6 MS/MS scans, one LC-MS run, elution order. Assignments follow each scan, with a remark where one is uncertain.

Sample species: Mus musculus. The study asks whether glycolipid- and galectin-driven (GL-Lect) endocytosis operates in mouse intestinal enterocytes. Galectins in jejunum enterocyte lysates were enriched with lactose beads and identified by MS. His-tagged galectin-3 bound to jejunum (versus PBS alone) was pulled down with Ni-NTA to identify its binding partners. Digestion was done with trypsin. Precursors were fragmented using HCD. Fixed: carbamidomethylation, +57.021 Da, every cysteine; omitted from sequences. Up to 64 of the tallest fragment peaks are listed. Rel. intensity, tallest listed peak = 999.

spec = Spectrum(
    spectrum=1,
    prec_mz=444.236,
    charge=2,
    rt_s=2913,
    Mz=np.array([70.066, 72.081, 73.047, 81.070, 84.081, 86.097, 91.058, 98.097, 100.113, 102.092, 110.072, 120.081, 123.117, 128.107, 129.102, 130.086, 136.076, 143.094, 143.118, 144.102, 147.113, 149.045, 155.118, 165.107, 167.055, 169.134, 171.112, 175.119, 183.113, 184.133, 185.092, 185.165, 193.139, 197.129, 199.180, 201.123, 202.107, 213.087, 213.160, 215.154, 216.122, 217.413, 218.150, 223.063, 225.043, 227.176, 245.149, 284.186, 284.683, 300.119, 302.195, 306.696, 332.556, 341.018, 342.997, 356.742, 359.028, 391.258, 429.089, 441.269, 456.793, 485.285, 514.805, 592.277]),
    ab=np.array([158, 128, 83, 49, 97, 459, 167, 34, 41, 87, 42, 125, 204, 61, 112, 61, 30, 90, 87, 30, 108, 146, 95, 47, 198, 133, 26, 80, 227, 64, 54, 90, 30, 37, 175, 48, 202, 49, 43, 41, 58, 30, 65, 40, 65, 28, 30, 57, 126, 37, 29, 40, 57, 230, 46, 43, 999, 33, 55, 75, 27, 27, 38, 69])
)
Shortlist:
* [Delta:H(2)C(2)]-VGLGGMEAK	weak
Fragment annotation: y1+ +K = 147.113 | y2+ +A = 218.150 | y6+ = 592.277 | b2+ +[Delta:H(2)C(2)]-VG = 183.113 | y1-H2O+ = 129.102 | y1-NH3+ = 130.086 | y2-NH3+ = 201.123 | a1+ = 98.097 | a2+ = 155.118 | Imm-V = 72.081 | Imm-K-NH3 = 84.081 | Imm-L/I = 86.097

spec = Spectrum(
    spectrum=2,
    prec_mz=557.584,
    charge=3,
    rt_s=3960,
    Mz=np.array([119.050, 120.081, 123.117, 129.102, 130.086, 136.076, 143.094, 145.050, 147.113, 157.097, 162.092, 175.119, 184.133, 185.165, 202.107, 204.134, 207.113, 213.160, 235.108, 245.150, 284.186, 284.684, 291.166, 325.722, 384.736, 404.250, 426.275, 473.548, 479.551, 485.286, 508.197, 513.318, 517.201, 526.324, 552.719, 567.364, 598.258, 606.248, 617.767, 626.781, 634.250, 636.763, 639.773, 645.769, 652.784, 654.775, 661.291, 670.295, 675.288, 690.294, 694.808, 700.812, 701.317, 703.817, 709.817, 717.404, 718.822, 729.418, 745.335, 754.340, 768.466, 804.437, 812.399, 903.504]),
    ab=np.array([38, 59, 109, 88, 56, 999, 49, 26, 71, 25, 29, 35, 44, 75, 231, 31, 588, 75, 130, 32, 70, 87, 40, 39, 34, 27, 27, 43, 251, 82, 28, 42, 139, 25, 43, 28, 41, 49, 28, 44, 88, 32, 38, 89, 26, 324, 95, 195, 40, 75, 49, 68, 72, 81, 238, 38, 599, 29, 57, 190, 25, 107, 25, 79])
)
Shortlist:
* YAPSGFYIASGDISGK, carrying a calcium ion in place of two protons (+37.947 Da) at an undetermined site	strong
Taxon: Mus musculus
Fragment annotation: y1+ +K = 147.113 | y2+ +G = 204.134 | y3+ +S = 291.166 | y4+ +I = 404.250 | y12++ = 626.781 | y13++ +S = 670.295 | y14++ +P = 718.822 | y14+++ = 479.551 | y15++ +A = 754.340 | b2+ +YA = 235.108 | y1-H2O+ = 129.102 | y1-NH3+ = 130.086 | y13-H2O++ = 661.291 | y14-H2O++ = 709.817 | y15-H2O++ = 745.335 | a2+ = 207.113 | Imm-F = 120.081 | Imm-Y = 136.076

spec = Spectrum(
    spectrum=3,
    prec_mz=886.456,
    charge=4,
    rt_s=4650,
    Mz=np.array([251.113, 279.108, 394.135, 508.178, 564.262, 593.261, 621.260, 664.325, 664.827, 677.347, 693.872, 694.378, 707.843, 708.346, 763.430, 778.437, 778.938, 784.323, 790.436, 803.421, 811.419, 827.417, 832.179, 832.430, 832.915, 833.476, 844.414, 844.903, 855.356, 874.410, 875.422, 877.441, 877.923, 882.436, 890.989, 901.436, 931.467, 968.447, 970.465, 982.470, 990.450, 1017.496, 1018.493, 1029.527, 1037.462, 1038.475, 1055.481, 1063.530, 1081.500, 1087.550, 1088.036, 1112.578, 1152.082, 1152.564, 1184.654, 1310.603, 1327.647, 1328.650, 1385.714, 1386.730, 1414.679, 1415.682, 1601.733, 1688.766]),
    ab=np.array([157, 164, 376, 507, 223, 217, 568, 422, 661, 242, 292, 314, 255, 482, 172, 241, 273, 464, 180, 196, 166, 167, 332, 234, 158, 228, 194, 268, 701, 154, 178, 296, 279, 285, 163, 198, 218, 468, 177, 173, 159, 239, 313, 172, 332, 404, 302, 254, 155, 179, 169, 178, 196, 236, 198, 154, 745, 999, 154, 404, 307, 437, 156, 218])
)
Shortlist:
* FAHTNIESLVKEYDDN[Deamidated]GEGITIFRPLHLANK	weak
Fragment annotation: y15++ = 833.476 | y16++ +N[Deamidated] = 890.989 | y19++ +YDD = 1087.550 | y20++ +E = 1152.082 | y27+++ = 1029.527 | b10+ = 1112.578 | b25-H2O++ = 1415.682

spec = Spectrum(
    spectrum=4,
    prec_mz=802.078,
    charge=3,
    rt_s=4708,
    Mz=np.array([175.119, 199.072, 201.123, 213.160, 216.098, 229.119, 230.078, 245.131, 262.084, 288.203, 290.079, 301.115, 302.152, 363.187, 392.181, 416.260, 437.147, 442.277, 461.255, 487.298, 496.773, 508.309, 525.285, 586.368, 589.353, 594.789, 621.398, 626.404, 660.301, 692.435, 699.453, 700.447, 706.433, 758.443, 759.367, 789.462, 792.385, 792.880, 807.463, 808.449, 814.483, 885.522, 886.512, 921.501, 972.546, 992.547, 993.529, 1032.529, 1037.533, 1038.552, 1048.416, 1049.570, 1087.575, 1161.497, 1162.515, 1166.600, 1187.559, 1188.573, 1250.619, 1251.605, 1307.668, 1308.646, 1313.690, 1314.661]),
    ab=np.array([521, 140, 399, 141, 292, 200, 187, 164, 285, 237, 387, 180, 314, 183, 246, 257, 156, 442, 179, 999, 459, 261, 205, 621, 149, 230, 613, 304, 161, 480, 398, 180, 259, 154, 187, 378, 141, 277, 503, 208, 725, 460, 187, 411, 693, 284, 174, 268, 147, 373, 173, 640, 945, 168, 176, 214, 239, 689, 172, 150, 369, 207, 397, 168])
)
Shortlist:
* YVEIMSACHQRAADALVAGAIR picked at isotope +2	strong
Backbone bonds with an ion: 8 of 21 | Taxon: Mus musculus
Fragment annotation: y1+ +R = 175.119 | y2+ +I = 288.203 | y4+ +GA = 416.260 | y5+ +A = 487.298 | y6+ +V = 586.368 | y7+ +L = 699.453 | y9+ +DA = 885.522 | b3+ +YVE = 392.181 | b2-H2O+ = 245.131

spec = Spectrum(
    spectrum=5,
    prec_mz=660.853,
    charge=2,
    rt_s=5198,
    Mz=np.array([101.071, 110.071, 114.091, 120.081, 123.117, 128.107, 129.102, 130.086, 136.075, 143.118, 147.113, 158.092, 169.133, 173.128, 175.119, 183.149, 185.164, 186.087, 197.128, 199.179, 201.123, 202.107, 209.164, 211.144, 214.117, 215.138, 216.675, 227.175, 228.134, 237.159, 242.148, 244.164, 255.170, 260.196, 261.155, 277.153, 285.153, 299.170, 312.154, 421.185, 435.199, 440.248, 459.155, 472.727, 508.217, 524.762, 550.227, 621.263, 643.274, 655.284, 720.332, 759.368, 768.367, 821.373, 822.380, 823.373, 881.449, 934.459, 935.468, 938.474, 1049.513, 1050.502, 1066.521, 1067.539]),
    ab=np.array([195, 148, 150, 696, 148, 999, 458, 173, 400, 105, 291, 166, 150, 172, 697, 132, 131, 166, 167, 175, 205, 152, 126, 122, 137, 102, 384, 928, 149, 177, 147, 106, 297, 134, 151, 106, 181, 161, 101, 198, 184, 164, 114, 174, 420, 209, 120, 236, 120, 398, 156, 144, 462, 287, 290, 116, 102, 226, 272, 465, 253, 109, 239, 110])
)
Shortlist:
* [Acetyl]-LVQGILFSCGGK	moderate
Fragment annotation: y1+ +K = 147.113 | y3+ +GG = 261.155 | y4+ +C = 421.185 | y5+ +S = 508.217 | y6+ +F = 655.284 | y7+ +L = 768.367 | y8+ +I = 881.449 | y9+ +G = 938.474 | y10+ +Q = 1066.521 | b2+ +[Acetyl]-LV = 255.170 | b4+ +QG = 440.248 | y1-H2O+ = 129.102 | y1-NH3+ = 130.086 | y10-NH3+ = 1049.513 | y10-H2O++ = 524.762 | b2-H2O+ = 237.159 | a1+ = 128.107 | a2+ = 227.175 | int(QG-CO) = 158.092 | int(QG) = 186.087 | int(VQ) = 228.134 | int(VQG) = 285.153 | int(QGI) = 299.170 | Imm-Q = 101.071 | Imm-F = 120.081

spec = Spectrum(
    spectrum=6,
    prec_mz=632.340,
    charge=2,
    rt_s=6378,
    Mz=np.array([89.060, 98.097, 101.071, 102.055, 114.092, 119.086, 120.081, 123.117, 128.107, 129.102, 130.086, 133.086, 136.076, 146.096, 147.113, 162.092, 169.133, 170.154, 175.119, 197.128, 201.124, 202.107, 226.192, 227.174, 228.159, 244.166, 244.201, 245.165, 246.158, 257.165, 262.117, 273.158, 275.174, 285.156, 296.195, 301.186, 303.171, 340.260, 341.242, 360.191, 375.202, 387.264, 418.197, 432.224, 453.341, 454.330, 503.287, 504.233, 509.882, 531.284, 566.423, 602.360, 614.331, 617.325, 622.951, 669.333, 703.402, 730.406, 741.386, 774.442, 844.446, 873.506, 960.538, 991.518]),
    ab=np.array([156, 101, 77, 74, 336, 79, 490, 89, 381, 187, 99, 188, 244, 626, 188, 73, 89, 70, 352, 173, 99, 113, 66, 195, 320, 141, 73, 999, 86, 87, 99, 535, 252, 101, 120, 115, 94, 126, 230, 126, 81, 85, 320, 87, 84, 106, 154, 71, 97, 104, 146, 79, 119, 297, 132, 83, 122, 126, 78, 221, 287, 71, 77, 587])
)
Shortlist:
* [Delta:H(2)C(2)]-VFFNILEEAR	moderate
Fragment annotation: y1+ +R = 175.119 | y2+ +A = 246.158 | y3+ +E = 375.202 | y4+ +E = 504.233 | y5+ +L = 617.325 | y6+ +I = 730.406 | y7+ +N = 844.446 | y8+ +F = 991.518 | b2+ +[Delta:H(2)C(2)]-VF = 273.158 | a1+ = 98.097 | a2+ = 245.165 | Imm-E = 102.055 | Imm-F = 120.081